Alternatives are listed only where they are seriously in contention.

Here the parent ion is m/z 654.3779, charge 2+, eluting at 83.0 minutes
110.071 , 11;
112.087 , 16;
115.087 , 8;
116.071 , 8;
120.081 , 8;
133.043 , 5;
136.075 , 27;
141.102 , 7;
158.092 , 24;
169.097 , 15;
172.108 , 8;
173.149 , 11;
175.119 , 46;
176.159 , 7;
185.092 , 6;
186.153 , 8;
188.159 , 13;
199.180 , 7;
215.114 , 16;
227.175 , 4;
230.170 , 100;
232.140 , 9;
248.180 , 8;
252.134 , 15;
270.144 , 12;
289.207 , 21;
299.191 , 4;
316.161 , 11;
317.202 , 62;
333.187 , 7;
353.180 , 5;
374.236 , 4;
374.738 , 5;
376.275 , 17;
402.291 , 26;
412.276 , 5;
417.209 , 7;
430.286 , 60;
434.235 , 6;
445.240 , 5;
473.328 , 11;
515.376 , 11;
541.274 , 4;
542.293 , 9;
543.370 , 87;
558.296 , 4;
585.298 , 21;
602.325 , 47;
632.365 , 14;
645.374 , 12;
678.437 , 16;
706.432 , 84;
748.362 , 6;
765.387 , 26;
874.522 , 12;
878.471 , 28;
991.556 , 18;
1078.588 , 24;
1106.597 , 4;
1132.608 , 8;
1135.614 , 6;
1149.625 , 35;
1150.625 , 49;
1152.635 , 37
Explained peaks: y1 = 175.119; y2 = 232.140; y3 = 333.187; y4 = 434.235; y6 = 602.325; y7 = 765.387; y8 = 878.471; y9 = 991.556; b1 = 317.202; b2 = 430.286; b3 = 543.370; b4 = 706.432; b6 = 874.522; y1-NH3 = 158.092; y2-NH3 = 215.114; y3-NH3 = 316.161; y4-NH3 = 417.209; y6-NH3 = 585.298; y7-NH3 = 748.362; b2-H2O = 412.276; a1 = 289.207; a2 = 402.291; a3 = 515.376; a4 = 678.437; p-H2O²⁺ = 645.374; internal PA-CO = 141.102; internal PA = 169.097; internal IL-CO = 199.180; internal IL = 227.175; internal PAT-H2O = 252.134; internal PAT = 270.144; imm. R-NH3 = 112.087; imm. Y = 136.075; cleaved tag = 230.170
Possible sequences:
1) (tmt)-SILYPATTGR | 0.99
Modifications: a TMT 6/10/11-plex tag on the N-terminus | Calculated mass: 1306.7448 Da | Precursor mass error: -2.7 ppm | Intensity explained: 71% | Cleavages seen: 8 of 9 | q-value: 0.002 | Protein: Peroxiredoxin-6 (Prdx6, O08709) | Protein positions: 146-155 | Neutral mass: 1306.741 Da

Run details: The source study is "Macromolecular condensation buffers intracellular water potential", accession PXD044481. The biological source of the sample is Mus musculus. Protease used: trypsin. Tandem mass spectra were obtained on Q Exactive by means of HCD fragmentation.